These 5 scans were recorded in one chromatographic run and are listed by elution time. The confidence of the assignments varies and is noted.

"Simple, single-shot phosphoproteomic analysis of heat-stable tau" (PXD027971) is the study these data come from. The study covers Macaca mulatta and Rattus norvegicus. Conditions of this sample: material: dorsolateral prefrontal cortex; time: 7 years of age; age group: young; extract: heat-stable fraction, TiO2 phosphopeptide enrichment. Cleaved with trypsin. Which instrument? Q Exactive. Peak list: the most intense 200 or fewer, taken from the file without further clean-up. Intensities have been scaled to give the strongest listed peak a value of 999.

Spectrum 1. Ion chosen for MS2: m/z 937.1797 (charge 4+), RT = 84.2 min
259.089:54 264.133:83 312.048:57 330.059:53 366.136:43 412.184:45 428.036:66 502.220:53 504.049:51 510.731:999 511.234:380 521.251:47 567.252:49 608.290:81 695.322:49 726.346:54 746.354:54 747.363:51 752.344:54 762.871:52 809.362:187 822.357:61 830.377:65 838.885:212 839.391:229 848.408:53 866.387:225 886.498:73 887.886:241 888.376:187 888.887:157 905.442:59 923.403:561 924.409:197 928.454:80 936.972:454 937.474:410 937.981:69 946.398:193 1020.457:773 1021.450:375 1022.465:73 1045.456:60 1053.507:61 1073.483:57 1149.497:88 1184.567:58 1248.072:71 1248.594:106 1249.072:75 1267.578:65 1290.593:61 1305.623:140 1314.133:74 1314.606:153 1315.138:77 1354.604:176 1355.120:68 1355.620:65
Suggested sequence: ETPQGELRPEVAEDEVPRS[+79.9663]PVAEEPGGGGSSSSEAK picked at isotope +1
Confidence in the match: 55%
Competing matches: ET[+79.9663]PQGELRPEVAEDEVPRSPVAEEPGGGGSSSSEAK picked at isotope +1 - 30%
Localization is not certain.
Identified fragments, assuming the first: 521.251 [y5], 608.290 [y6], 695.322 [y7], 752.344 [y8], 809.362 [y9], 866.387 [y10], 923.403 [y11], 1020.457 [y12], 510.731 [y12(2+)], 1149.497 [y13], 502.220 [y12-NH3(2+)], 1314.133 [b24-H3PO4(2+)], 1354.604 [b24-NH3(2+)], 259.089 [internal EE], 412.184 [internal PQGE], 511.234 [y12(2+) iso1], 924.409 [y11 iso1]

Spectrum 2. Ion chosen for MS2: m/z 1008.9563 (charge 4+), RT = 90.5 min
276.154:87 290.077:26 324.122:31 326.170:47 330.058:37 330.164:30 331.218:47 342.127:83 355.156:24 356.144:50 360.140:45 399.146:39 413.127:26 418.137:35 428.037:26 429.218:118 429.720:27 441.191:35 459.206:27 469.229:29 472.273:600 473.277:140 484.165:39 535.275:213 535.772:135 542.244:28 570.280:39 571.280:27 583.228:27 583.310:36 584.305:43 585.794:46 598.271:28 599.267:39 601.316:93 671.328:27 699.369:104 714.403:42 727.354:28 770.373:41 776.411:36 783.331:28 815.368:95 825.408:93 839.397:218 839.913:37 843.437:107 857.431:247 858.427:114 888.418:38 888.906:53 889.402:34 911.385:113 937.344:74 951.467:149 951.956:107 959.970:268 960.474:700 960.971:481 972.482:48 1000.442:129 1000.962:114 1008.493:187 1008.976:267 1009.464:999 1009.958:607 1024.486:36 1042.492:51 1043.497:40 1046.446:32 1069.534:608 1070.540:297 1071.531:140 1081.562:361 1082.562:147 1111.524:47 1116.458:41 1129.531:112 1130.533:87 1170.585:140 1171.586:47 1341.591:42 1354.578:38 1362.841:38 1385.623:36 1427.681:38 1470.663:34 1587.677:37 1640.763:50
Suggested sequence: ETEVTKGPAESPDEGITTTEGEGEC[+57.0215]EQTPEELEPVEK picked at isotope +1
Confidence in the match: 90%
Identified fragments: 276.154 [y2], 472.273 [y4], 601.316 [y5], 714.403 [y6], 843.437 [y7], 972.482 [y8], 1069.534 [y9], 535.275 [y9(2+)], 1170.585 [y10], 585.794 [y10(2+)], 1427.681 [y12], 360.140 [b3], 459.206 [b4], 1042.492 [b10], 1129.531 [b11], 1341.591 [b13], 1470.663 [b14], 1640.763 [b16], 583.310 [y5-H2O], 342.127 [b3-H2O], 441.191 [b4-H2O], 542.244 [b5-H2O], 671.328 [b6-NH3], 727.354 [b7-H2O], 825.408 [b8-NH3], 1024.486 [b10-H2O], 1111.524 [b11-H2O], 290.077 [internal EC[+57.0215]], 326.170 [internal EPV], 330.164 [internal TEV], 355.156 [internal GPAE], 356.144 [internal PEE], 399.146 [internal PDEG], 418.137 [internal C[+57.0215]EQ], 469.229 [internal PEEL], 598.271 [internal PEELE], 473.277 [y4 iso1], 535.772 [y9(2+) iso1], 1043.497 [b10 iso1], 1070.540 [y9 iso1], 1130.533 [b11 iso1], 1171.586 [y10 iso1]

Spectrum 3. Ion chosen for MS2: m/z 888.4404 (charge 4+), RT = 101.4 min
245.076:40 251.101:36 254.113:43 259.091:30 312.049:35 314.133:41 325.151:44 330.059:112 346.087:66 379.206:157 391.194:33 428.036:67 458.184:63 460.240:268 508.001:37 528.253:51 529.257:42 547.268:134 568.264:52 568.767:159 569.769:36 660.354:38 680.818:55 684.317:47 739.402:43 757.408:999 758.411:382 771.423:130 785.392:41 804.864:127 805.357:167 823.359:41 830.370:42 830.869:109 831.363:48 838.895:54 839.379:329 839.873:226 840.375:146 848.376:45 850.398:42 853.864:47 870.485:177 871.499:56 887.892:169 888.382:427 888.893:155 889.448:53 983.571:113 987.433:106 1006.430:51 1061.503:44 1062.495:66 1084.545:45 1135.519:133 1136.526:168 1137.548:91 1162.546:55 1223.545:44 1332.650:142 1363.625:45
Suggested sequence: SPSAN[+0.9840]GLSQKHNDGKEENDIQTGSALLPLSPESK picked at isotope +1
Confidence in the match: 45%
Competing matches: SPSANGLSQKHNDGKEENDIQTGSALLPLSPESK picked at isotope +2 - 5%
The extra dalton could be deamidation or an isotope peak.
Identified fragments, assuming the first: 460.240 [y4], 547.268 [y5], 660.354 [y6], 757.408 [y7], 379.206 [y7(2+)], 870.485 [y8], 983.571 [y9], 458.184 [b5], 739.402 [y7-H2O], 254.113 [b3-H2O], 325.151 [b4-H2O], 259.091 [internal EE], 314.133 [internal SPE], 758.411 [y7 iso1]

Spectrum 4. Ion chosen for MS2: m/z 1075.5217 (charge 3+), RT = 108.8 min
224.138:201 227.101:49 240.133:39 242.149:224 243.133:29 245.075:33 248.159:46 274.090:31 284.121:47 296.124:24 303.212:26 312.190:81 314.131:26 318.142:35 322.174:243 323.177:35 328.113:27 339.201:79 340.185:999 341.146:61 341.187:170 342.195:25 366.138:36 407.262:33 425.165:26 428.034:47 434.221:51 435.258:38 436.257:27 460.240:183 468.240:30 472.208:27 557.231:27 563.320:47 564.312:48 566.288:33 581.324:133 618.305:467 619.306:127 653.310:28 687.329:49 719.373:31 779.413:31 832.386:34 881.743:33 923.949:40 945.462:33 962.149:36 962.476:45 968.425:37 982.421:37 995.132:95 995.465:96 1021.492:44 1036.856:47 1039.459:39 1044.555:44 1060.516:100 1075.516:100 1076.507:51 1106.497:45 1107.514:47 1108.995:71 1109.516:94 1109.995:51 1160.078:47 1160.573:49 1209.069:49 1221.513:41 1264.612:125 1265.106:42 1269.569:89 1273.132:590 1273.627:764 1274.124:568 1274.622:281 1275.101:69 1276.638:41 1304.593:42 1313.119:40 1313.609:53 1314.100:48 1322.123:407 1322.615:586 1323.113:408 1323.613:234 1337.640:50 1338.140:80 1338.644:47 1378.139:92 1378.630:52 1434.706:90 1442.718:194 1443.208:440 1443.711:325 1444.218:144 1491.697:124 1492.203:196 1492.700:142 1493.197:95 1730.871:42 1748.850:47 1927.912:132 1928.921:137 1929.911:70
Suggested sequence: QLPLEPESLSGQVGPRPAPVQEES[+79.9663]PSSEAK picked at isotope +1
Confidence in the match: 90%
Identified fragments: 434.221 [y4], 618.305 [y6], 1108.995 [y21(2+)], 1209.069 [y23(2+)], 1322.123 [y25(2+)], 1491.697 [y28(2+)], 242.149 [b2], 339.201 [b3], 581.324 [b5], 687.329 [y7-H3PO4], 1269.569 [y12-H3PO4], 923.949 [y18-H3PO4(2+)], 1160.078 [y23-H3PO4(2+)], 1273.132 [y25-H3PO4(2+)], 1313.119 [y25-H2O(2+)], 1337.640 [y26-H3PO4(2+)], 1378.139 [y26-NH3(2+)], 1442.718 [y28-H3PO4(2+)], 224.138 [b2-H2O], 322.174 [b3-NH3], 435.258 [b4-NH3], 563.320 [b5-H2O], 227.101 [internal EP], 243.133 [internal LE], 296.124 [internal PES-H2O], 314.131 [internal PES], 340.185 [internal PLE], 653.310 [internal PLEPES], 323.177 [b3-NH3 iso1], 341.187 [internal PLE iso1], 619.306 [y6 iso1], 1160.573 [y23-H3PO4(2+) iso1], 1273.627 [y25-H3PO4(2+) iso1], 1274.124 [y25-H3PO4(2+) iso2], 1274.622 [y25-H3PO4(2+) iso3], 1322.615 [y25(2+) iso1], 1323.113 [y25(2+) iso2], 1323.613 [y25(2+) iso3], 1338.140 [y26-H3PO4(2+) iso1], 1338.644 [y26-H3PO4(2+) iso2], 1378.630 [y26-NH3(2+) iso1], 1443.208 [y28-H3PO4(2+) iso1], 1443.711 [y28-H3PO4(2+) iso2], 1444.218 [y28-H3PO4(2+) iso3], 1492.203 [y28(2+) iso1], 1492.700 [y28(2+) iso2], 1493.197 [y28(2+) iso3]

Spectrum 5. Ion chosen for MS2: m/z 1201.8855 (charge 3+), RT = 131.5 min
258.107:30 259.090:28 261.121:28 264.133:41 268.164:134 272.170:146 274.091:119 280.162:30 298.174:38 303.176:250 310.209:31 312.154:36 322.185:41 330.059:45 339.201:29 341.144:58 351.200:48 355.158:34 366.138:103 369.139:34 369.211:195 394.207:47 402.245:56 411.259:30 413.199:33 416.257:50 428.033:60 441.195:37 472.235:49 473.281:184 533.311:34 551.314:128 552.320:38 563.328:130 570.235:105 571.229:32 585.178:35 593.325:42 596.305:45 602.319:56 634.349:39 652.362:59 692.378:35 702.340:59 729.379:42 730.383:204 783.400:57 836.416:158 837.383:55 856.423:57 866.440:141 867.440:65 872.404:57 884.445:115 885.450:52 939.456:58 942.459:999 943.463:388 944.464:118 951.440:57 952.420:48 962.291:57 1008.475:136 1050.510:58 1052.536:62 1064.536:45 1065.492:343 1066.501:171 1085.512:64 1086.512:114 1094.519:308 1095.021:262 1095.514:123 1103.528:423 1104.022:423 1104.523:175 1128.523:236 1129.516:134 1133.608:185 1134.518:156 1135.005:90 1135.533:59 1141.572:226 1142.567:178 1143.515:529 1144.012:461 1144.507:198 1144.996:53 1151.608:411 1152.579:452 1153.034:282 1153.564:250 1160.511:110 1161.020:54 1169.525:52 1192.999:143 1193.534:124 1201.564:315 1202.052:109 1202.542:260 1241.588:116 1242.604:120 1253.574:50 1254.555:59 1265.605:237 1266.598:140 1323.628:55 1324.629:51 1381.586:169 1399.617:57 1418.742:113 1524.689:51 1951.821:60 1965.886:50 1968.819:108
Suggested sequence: GPSPLVTMT[+79.9663]PAVP[+15.9949]AVTPVDEESSDGEPDQEAVQR picked at isotope +2
Confidence in the match: 45%
Competing matches: GPSPLVTMT[+79.9663]PAVPAVTP[+15.9949]VDEESSDGEPDQEAVQR picked at isotope +2 - 30%; GPSPLVTMT[+79.9663]P[+15.9949]AVPAVTPVDEESSDGEPDQEAVQR picked at isotope +2 - 10%
Localization is not certain.
Identified fragments, assuming the first: 303.176 [y2], 402.245 [y3], 473.281 [y4], 602.319 [y5], 730.383 [y6], 942.459 [y8], 1128.523 [y10], 551.314 [b6], 652.362 [b7], 783.400 [b8], 1399.617 [y13-H2O], 1968.819 [y18-H2O], 533.311 [b6-H2O], 634.349 [b7-H2O], 866.440 [b9-H3PO4], 1133.608 [b12-H3PO4], 268.164 [internal PAV], 280.162 [internal SPL-H2O], 298.174 [internal SPL], 310.209 [internal PLV], 312.154 [internal PVD], 341.144 [internal PDQ], 369.211 [internal AVTP], 411.259 [internal PLVT], 413.199 [internal TPVD], 441.195 [internal PVDE], 570.235 [internal PVDEE], 552.320 [b6 iso1], 867.440 [b9-H3PO4 iso1], 943.463 [y8 iso1], 944.464 [y8 iso2]